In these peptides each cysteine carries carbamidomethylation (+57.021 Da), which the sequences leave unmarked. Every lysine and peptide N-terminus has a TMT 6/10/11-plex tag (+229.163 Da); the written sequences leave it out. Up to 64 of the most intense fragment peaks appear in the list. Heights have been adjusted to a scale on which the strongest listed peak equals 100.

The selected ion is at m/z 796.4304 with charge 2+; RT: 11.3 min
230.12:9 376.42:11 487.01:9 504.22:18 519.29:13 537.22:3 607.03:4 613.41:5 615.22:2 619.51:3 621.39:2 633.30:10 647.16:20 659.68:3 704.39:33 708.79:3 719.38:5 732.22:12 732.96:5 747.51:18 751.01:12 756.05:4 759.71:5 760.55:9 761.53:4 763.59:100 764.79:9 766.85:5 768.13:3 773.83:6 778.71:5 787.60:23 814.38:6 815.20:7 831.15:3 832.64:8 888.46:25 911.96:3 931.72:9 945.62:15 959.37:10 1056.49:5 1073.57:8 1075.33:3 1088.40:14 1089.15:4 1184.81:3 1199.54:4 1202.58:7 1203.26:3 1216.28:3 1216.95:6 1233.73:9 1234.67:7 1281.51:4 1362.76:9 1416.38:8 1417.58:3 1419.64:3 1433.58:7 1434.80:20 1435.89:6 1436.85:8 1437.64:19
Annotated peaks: 376.42: y1, 504.22: y2, 519.29: b2, 537.22: y7++, 615.22: y3-H2O, 633.30: y3, 647.16: b3, 704.39: y4, 760.55: b4, 761.53: b4 isotope, 787.60: precursor-H2O++, 814.38: y5-H2O, 832.64: y5, 888.46: b5, 945.62: y6, 959.37: b6, 1056.49: y7-NH3, 1073.57: y7, 1088.40: b7, 1199.54: b8-NH3, 1202.58: y8
Match: CEQLQAEQK
Match confidence: very strong, 99%
Alternative assignments: none
Calculated monoisotopic mass: 1590.8441 Da; Mass error: +1.3 ppm; Cleavages seen: 8 of 8; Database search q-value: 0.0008; Taxon: Mus musculus

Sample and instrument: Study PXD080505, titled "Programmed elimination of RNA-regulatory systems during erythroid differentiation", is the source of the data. Species in the dataset: Homo sapiens and Mus musculus. The enzyme used for digestion was trypsin. The technique used to fragment the peptides was CID. Fragments were measured at unit resolution, so match them within 0.5 m/z.